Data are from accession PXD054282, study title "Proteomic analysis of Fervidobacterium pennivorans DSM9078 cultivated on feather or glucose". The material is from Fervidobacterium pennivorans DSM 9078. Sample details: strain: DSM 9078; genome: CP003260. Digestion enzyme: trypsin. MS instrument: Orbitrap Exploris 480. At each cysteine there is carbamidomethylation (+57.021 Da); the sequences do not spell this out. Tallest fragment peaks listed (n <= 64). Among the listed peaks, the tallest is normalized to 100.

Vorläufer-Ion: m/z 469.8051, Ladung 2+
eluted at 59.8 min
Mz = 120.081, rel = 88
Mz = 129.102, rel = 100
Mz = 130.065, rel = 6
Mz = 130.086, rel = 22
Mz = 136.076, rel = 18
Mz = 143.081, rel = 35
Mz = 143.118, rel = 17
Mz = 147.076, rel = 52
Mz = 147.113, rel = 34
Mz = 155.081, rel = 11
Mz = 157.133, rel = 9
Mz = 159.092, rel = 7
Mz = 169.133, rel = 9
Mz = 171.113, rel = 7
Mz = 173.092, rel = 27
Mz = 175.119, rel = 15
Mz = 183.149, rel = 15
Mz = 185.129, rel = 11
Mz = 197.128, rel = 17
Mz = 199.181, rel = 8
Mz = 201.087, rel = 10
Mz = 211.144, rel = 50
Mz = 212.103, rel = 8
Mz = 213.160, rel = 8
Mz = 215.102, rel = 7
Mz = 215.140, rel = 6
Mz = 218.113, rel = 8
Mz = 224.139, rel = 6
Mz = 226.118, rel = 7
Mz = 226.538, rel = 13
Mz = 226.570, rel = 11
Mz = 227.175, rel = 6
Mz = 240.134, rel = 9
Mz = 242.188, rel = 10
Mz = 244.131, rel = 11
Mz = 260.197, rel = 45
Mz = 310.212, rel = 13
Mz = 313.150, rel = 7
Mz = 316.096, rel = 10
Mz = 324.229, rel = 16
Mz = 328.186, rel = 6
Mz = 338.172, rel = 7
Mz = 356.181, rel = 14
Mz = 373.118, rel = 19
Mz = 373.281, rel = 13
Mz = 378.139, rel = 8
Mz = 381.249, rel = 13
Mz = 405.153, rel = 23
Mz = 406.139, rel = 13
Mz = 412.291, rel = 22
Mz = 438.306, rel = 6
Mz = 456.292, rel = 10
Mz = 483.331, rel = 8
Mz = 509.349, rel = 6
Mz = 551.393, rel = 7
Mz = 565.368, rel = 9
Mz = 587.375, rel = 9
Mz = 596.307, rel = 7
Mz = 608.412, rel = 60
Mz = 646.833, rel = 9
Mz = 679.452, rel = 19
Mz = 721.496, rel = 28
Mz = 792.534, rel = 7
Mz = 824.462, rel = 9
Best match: AVKIPVIAAG
Confidence: 99%
Modifications: none | Molecular formula: C44H79N11O11 | Monoisotopic mass: 937.5961 Da | Bonds covered: 6 of 9 | Protein: Enoyl-(Acyl-carrier-protein) reductase II (Ferpe_0889, H9UBV8) | Position in protein: 164-173 | Protein's organism: Fervidobacterium pennivorans | Peptide ends: one end was not made by the enzyme
Explained peaks:
Mz = 120.081, rel = 88, ann = unknown
Mz = 129.102, rel = 100, ann = unknown
Mz = 130.065, rel = 6, ann = unknown
Mz = 130.086, rel = 22, ann = unknown
Mz = 136.076, rel = 18, ann = unknown
Mz = 143.081, rel = 35, ann = unknown
Mz = 143.118, rel = 17, ann = a2
Mz = 147.076, rel = 52, ann = y2
Mz = 147.113, rel = 34, ann = unknown
Mz = 155.081, rel = 11, ann = unknown
Mz = 157.133, rel = 9, ann = unknown
Mz = 159.092, rel = 7, ann = unknown
Mz = 169.133, rel = 9, ann = unknown
Mz = 171.113, rel = 7, ann = b2
Mz = 173.092, rel = 27, ann = unknown
Mz = 175.119, rel = 15, ann = unknown
Mz = 183.149, rel = 15, ann = unknown
Mz = 185.129, rel = 11, ann = unknown
Mz = 197.128, rel = 17, ann = unknown
Mz = 199.181, rel = 8, ann = unknown
Mz = 201.087, rel = 10, ann = unknown
Mz = 211.144, rel = 50, ann = unknown
Mz = 212.103, rel = 8, ann = unknown
Mz = 213.160, rel = 8, ann = unknown
Mz = 215.102, rel = 7, ann = unknown
Mz = 215.140, rel = 6, ann = unknown
Mz = 218.113, rel = 8, ann = y3
Mz = 224.139, rel = 6, ann = unknown
Mz = 226.118, rel = 7, ann = unknown
Mz = 226.538, rel = 13, ann = unknown
Mz = 226.570, rel = 11, ann = unknown
Mz = 227.175, rel = 6, ann = unknown
Mz = 240.134, rel = 9, ann = unknown
Mz = 242.188, rel = 10, ann = unknown
Mz = 244.131, rel = 11, ann = unknown
Mz = 260.197, rel = 45, ann = unknown
Mz = 310.212, rel = 13, ann = unknown
Mz = 313.150, rel = 7, ann = unknown
Mz = 316.096, rel = 10, ann = unknown
Mz = 324.229, rel = 16, ann = unknown
Mz = 328.186, rel = 6, ann = unknown
Mz = 338.172, rel = 7, ann = unknown
Mz = 356.181, rel = 14, ann = unknown
Mz = 373.118, rel = 19, ann = unknown
Mz = 373.281, rel = 13, ann = unknown
Mz = 378.139, rel = 8, ann = unknown
Mz = 381.249, rel = 13, ann = unknown
Mz = 405.153, rel = 23, ann = unknown
Mz = 406.139, rel = 13, ann = unknown
Mz = 412.291, rel = 22, ann = b4
Mz = 438.306, rel = 6, ann = unknown
Mz = 456.292, rel = 10, ann = unknown
Mz = 483.331, rel = 8, ann = unknown
Mz = 509.349, rel = 6, ann = b5
Mz = 551.393, rel = 7, ann = unknown
Mz = 565.368, rel = 9, ann = unknown
Mz = 587.375, rel = 9, ann = unknown
Mz = 596.307, rel = 7, ann = unknown
Mz = 608.412, rel = 60, ann = b6
Mz = 646.833, rel = 9, ann = unknown
Mz = 679.452, rel = 19, ann = unknown
Mz = 721.496, rel = 28, ann = b7
Mz = 792.534, rel = 7, ann = b8
Mz = 824.462, rel = 9, ann = unknown